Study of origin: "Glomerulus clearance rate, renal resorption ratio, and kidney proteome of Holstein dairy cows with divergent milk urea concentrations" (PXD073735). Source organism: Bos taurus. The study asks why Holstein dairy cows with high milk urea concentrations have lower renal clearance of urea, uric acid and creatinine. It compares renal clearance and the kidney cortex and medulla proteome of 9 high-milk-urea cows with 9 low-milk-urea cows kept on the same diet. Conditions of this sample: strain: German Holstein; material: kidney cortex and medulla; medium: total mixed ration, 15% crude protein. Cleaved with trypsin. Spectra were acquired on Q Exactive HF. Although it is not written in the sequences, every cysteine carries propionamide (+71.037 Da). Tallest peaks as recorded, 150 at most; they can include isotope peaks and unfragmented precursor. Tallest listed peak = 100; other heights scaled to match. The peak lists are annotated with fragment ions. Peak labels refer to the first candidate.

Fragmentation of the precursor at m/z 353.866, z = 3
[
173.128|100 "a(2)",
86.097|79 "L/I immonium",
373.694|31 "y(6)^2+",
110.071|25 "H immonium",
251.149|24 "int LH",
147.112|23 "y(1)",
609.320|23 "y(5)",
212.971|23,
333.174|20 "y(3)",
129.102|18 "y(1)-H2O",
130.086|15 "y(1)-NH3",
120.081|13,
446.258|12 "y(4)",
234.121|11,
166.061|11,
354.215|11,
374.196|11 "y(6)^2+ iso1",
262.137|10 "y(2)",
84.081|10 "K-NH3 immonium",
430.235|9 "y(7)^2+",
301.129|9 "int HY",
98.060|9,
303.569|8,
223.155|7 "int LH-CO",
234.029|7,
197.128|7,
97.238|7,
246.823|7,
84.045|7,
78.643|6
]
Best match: SILHYIADK - 99%
Bond coverage: 7 of 8